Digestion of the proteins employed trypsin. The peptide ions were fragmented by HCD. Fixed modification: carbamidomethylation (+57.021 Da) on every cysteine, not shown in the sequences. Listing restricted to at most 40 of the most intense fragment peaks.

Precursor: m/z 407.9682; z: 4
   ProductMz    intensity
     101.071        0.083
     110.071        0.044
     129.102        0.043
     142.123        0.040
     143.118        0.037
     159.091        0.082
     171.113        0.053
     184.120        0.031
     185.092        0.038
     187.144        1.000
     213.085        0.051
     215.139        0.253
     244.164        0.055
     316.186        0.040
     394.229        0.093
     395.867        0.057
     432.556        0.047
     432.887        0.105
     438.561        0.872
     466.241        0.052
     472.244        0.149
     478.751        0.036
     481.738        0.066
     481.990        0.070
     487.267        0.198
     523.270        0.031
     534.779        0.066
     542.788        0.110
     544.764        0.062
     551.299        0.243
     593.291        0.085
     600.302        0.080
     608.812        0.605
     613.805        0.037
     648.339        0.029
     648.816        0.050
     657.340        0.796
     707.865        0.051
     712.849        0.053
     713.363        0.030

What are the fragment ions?
394.229 y(6)^2 | 487.267 y(7)^2 +W | 551.299 y(8)^2 +Q | 608.812 y(9)^2 +D | 657.340 y(10)^2 +P | 438.561 y(10)^3 | 707.865 y(11)^2 +T | 472.244 y(11)^3 | 215.139 b(2) +TL | 316.186 b(3) +T | 129.102 y(1)-H2O | 542.788 y(8)-NH3^2 | 600.302 y(9)-NH3^2 | 648.339 y(10)-H2O^2 | 187.144 a(2) | 185.092 PD-CO internal | 213.085 PD internal | 101.071 immonium Q | 159.091 immonium W

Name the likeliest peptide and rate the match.
TLTPDQWARERQK 99%

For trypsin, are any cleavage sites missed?
2 left uncut: after R9 and R11.

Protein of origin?
BolA-like protein 2 (BOLA2, Q9H3K6), residues 74 to 86.